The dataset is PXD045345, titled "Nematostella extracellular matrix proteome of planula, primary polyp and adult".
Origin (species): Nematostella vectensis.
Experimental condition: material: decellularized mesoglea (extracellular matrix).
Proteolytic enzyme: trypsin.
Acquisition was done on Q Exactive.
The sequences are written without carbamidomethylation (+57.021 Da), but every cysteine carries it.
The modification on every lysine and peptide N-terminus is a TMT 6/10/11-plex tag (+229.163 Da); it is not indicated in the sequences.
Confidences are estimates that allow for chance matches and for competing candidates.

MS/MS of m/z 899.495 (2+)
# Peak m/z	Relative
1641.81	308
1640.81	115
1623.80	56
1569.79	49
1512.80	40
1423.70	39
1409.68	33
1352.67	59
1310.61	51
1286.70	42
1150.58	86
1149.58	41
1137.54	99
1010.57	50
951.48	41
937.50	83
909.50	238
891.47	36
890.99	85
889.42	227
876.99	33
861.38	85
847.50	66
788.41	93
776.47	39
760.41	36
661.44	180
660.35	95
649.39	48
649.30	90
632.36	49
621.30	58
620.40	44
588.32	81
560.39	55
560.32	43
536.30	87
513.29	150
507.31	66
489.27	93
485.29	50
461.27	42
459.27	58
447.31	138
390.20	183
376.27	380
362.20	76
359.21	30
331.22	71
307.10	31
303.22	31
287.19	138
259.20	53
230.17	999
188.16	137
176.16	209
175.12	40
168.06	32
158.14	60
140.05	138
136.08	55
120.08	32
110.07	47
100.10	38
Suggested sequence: GPEFQYADTLAK
How sure: near certain, 99%
Runners-up: none found
PTMs: only the fixed ones; Formula: C77[13C]8H130N16[15N]2O24; Calculated mass: 1796.9714 Da; Share of listed intensity explained: 44%; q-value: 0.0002; Source protein: Deoxyhypusine hydroxylase (NEMVEDRAFT_v1g167688, A7S8F4); Residues: 268-279; Organism: Nematostella vectensis; Precursor neutral mass: 1796.975 Da
Peaks accounted for:
* 120.08 = immonium F
* 136.08 = immonium Y
* 230.17 = cleaved tag
* 259.20 = a(1)+
* 287.19 = b(1)+
* 376.27 = y(1)+
* 447.31 = y(2)+
* 485.29 = a(3)+
* 513.29 = b(3)+
* 560.39 = y(3)+
* 632.36 = a(4)+
* 660.35 = b(4)+
* 661.44 = y(4)+
* 760.41 = a(5)+
* 776.47 = y(5)+
* 788.41 = b(5)+
* 847.50 = y(6)+
* 951.48 = b(6)+
* 1010.57 = y(7)+
* 1137.54 = b(8)+